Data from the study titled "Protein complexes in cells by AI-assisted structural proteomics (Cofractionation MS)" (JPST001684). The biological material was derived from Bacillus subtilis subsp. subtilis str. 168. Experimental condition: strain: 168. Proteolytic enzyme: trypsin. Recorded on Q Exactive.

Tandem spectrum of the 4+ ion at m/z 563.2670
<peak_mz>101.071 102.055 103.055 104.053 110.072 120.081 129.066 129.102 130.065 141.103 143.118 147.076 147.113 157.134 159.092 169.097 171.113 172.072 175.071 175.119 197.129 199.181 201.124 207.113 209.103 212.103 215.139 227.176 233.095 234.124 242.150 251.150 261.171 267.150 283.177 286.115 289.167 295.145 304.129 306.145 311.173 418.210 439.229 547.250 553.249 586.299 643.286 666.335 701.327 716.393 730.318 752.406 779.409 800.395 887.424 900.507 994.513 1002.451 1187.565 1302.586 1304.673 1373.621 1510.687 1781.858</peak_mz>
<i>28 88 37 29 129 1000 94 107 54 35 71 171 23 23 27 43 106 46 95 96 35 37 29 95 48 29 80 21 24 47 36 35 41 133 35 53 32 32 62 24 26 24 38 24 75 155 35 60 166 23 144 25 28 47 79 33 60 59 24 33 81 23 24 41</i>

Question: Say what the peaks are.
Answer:
- y1, 175.119
- y3, 439.229
- y4, 586.299
- y5, 701.327
- y6, 800.395
- y7, 887.424
- y8, 1002.451
- y10, 1187.565
- y11, 1302.586
- y12, 1373.621
- y13, 1510.687
- y16, 1781.858
- b2, 175.071
- y11-NH3 2+, 643.286
- b3-H2O, 304.129
- a2, 147.076
- internal-TL-H2O, 197.129
- internal-HA, 209.103
- internal-TL, 215.139
- internal-LH, 251.150
- internal-FF-CO, 267.150
- internal-FF, 295.145
- internal-FGT, 306.145
- imm H, 110.072
- imm F, 120.081

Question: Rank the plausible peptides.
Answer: SSFFGTLHAN[Deamidated]GKDSVDFYTR, almost certain

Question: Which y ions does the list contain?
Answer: y1, y3, y4, y5, y6, y7, y8, y10, y11, y12, y13 and y16.

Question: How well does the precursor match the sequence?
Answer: The deviation from the calculated m/z of 563.2670 is 0.0 ppm.